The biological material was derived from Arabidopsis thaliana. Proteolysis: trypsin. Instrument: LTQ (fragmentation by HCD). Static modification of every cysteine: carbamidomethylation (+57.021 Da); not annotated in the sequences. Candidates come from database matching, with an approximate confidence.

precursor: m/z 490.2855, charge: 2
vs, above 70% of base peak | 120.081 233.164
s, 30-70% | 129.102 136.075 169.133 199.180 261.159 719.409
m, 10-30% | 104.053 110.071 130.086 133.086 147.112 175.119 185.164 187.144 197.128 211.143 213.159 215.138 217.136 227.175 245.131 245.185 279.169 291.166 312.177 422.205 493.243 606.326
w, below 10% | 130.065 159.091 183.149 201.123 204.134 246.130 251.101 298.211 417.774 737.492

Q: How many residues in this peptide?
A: 9 residues in total.

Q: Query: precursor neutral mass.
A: 978.556 Da [(m/z − 1.00728) × 2].

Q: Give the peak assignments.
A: 147.11 [y1 +K] | 204.13 [y2 +G] | 291.17 [y3 +S] | 422.21 [y4 +M] | 493.24 [y5 +A] | 606.33 [y6 +L] | 719.41 [y7 +L] | 261.16 [b2 +FI] | 129.10 [y1-H2O] | 130.09 [y1-NH3] | 233.16 [a2] | 199.18 [int IL-CO] | 227.18 [int IL] | 298.21 [int LLA] | 104.05 [M immonium] | 120.08 [F immonium]

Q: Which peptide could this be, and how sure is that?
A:
* FILLAMSGK: high